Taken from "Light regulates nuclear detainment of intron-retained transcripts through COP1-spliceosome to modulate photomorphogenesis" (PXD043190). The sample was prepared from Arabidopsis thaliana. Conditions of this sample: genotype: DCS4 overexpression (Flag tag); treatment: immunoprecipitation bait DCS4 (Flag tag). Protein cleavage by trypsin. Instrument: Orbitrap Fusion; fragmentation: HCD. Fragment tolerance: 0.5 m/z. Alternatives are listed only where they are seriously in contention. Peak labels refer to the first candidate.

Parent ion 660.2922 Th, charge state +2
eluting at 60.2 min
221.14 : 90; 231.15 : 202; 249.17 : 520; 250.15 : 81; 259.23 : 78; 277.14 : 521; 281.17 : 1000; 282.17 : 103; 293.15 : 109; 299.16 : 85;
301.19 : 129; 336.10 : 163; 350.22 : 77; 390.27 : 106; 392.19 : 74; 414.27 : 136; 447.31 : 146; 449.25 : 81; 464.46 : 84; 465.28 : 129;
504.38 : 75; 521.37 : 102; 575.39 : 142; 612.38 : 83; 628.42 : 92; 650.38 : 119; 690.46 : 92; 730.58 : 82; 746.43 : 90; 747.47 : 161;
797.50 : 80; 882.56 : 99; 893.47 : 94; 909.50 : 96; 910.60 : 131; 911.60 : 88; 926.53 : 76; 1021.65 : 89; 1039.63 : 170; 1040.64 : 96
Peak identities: 281.17 (y2); 277.14 (b2); 390.27 (b3); 447.31 (b4); 575.39 (b5); 690.46 (b6); 747.47 (b7); 910.60 (b8); 1039.63 (b9); 392.19 (y3-H2O); 259.23 (b2-H2O); 893.47 (b8-NH3); 249.17 (a2); 911.60 (b8 isotope); 1040.64 (b9 isotope)
Match: YLIGQDGYEFD (prob. 0.99)
Molecular formula: C61H82N12O21; Intensity explained: 57%; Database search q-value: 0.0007; Observed mass: 1318.570 Da; Stretches of unproven order: Y1-L2, F10-D11